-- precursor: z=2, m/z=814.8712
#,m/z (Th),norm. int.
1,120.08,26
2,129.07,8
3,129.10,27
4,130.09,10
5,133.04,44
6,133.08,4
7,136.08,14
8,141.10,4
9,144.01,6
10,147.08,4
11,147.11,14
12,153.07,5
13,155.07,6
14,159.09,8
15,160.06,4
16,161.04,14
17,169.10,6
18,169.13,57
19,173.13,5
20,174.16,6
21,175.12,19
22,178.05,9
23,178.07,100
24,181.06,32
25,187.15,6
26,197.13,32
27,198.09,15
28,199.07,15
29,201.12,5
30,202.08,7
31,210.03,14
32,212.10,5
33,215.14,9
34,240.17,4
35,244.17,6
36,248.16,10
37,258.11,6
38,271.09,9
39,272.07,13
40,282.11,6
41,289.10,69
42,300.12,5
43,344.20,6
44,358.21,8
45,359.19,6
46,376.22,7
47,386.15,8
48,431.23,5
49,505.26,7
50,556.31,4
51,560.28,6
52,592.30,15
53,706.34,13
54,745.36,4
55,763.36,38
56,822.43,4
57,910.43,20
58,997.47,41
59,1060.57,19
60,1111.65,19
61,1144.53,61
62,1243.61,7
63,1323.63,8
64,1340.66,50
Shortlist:
  C(cam)QPVFSFGNSEQTK | firm, 99%
PTMs: carbamidomethylation on C1
Chemical formula: C70H105N19O24S
Precursor mass error: -1.4 ppm
Bond coverage: 12 of 13
Source protein: Nuclear pore complex protein Nup153 (NUP153, P49790)
Residues: 1129-1142
Taxon: Homo sapiens
Order not shown by the fragments: C1-Q2
Fragment assignments: 289.10 b2; 1144.53 y10; 169.13 internal PV-28; 1340.66 y12; 133.04 a1; 997.47 y9; 763.36 y7; 197.13 internal PV; 129.10 y1-18; 120.08 imm F; 910.43 y8; 592.30 y5; 147.11 y1; 706.34 y6; 272.07 b2-17; 248.16 y2; 130.09 y1-17; 271.09 b2-18; 358.21 y3-18; 386.15 b3; 1323.63 y12-17; 505.26 y4; 1243.61 y11; 376.22 y3; 202.08 internal NS; 258.11 internal EQ; 344.20 internal PVF; 359.19 y3-17; 431.23 internal PVFS; 745.36 y7-18

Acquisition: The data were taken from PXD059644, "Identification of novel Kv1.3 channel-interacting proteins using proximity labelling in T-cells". The sample derives from Homo sapiens. Cells labelled with 200 µM biotin for 1 h, lysed in 8 M urea; streptavidin affinity purification or bulk lysate; trypsin/LysC digestion, HLB desalting; Evosep LC (30 samples/day), Q Exactive Plus, label-free DDA. Sample details: strain: Jurkat clone E6-1; material: cells; medium: RPMI-1640 with 10% FBS. The proteins had been digested by trypsin. Fragment peaks have been charge-reduced to 1+ wherever their charge could be determined.